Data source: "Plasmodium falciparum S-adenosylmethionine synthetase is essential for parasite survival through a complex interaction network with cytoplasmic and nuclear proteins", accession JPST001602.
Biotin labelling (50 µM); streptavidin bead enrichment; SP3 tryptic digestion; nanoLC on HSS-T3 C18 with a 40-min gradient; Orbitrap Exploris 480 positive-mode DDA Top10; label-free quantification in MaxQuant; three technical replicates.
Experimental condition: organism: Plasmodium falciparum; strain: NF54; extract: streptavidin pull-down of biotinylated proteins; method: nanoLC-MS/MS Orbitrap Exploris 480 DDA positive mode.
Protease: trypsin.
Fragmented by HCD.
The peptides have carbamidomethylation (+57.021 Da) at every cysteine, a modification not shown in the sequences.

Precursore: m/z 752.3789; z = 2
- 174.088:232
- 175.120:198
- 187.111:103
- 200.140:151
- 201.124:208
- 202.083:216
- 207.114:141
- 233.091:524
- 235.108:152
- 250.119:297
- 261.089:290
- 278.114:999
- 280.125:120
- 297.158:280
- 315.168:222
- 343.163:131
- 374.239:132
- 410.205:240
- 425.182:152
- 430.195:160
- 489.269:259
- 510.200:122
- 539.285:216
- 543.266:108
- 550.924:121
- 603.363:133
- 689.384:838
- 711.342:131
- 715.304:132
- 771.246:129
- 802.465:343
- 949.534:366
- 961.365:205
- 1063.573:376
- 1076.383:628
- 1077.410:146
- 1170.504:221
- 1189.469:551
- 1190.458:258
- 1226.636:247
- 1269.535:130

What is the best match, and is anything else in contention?
YNYNFISIDNIK
Match probability: 99%

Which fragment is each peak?
374.239 (y3); 489.269 (y4); 689.384 (y6); 802.465 (y7); 949.534 (y8); 1063.573 (y9); 1226.636 (y10); 278.114 (b2); 261.089 (b2-NH3); 250.119 (a2); 343.163 (int(IDN)); 425.182 (int(YNF)); 430.195 (int(SIDN))